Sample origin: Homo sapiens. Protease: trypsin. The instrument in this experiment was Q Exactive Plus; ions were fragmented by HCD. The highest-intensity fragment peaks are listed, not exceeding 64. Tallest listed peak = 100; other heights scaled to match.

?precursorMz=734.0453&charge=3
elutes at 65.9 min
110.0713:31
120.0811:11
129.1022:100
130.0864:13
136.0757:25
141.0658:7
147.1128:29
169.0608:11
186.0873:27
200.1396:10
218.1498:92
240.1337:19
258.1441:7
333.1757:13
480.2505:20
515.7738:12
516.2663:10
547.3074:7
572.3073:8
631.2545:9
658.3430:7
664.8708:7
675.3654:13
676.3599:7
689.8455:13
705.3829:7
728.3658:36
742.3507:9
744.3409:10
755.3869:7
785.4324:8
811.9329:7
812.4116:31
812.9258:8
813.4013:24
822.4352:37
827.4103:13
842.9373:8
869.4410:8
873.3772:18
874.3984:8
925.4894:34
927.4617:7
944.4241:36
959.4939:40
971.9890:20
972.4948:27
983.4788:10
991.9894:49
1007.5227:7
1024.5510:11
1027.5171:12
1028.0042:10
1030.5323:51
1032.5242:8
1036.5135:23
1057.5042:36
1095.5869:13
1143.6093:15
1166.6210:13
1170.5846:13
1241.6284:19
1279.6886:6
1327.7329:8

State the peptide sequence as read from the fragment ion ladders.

The neutral mass of the precursor (m/z 734.0453, 3+) is 2199.114 Da.

In the y series, reading runs from the C-terminus and begins at water plus a proton (19.018):
y1 147.1128: +128.0950 = K
y2 218.1498: +71.0370 = A
y3 333.1757: +115.0259 = D
y5 547.3074: +214.1317 = a gap consistent with L/I + T
y6 675.3654: +128.0580 = Q
y7 822.4352: +147.0698 = F
y8 959.4939: +137.0587 = H
y9 1030.5323: +71.0384 = A
y10 1143.6093: +113.0770 = L/I
y12 1327.7329: +184.1236 = a gap consistent with A + L/I
Delta (MH+ - last y): 872.39 = a gap, not read here

Take a proton (1.007) as the start and read the b series from the N-terminus:
b2 258.1441: +257.1368 = a gap consistent with E + K, or R + T
b ion 631.2545: +373.1104 = a gap, not read here
b ion 744.3409: +113.0864 = L/I
b ion 873.3772: +129.0363 = E
b ion 944.4241: +71.0469 = A
b ion 1057.5042: +113.0801 = L/I
b ion 1170.5846: +113.0804 = L/I
b ion 1241.6284: +71.0438 = A

Result: (257.1368 Da)(373.1104 Da)LEALLAHFQ(214.1317 Da)DAK, incomplete where a mass is shown. L is written for L/I.

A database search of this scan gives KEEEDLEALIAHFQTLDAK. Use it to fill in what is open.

257.1368 = KE (calculated 257.138)
373.1104 = EED (calculated 373.112)
214.1317 = TL (calculated 214.132)
The peptide's calculated mass is 2199.106 Da.

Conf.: secure, 99%
Identified fragments: 110.0713 [H immonium]; 120.0811 [F immonium]; 129.1022 [y1-H2O]; 130.0864 [y1-NH3]; 147.1128 [y1]; 200.1396 [y2-H2O]; 218.1498 [y2]; 240.1337 [b2-H2O]; 258.1441 [b2]; 333.1757 [y3]; 480.2505 [y8²⁺]; 515.7738 [y9²⁺]; 547.3074 [y5]; 572.3073 [y10²⁺]; 631.2545 [b5]; 658.3430 [y6-NH3]; 675.3654 [y6]; 689.8455 [b12²⁺]; 728.3658 [prec-NH3³⁺]; 744.3409 [b6]; 785.4324 [y14²⁺]; 822.4352 [y7]; 827.4103 [b14²⁺]; 842.9373 [y15²⁺]; 873.3772 [b7]; 944.4241 [b8]; 959.4939 [y8]; 971.9890 [y17²⁺]; 972.4948 [y17²⁺ iso1]; 983.4788 [b17-NH3²⁺]; 991.9894 [b17²⁺]; 1027.5171 [b18²⁺]; 1028.0042 [y18-NH3²⁺]; 1030.5323 [y9]; 1036.5135 [y18²⁺]; 1057.5042 [b9]; 1143.6093 [y10]; 1170.5846 [b10]; 1241.6284 [b11]; 1327.7329 [y12]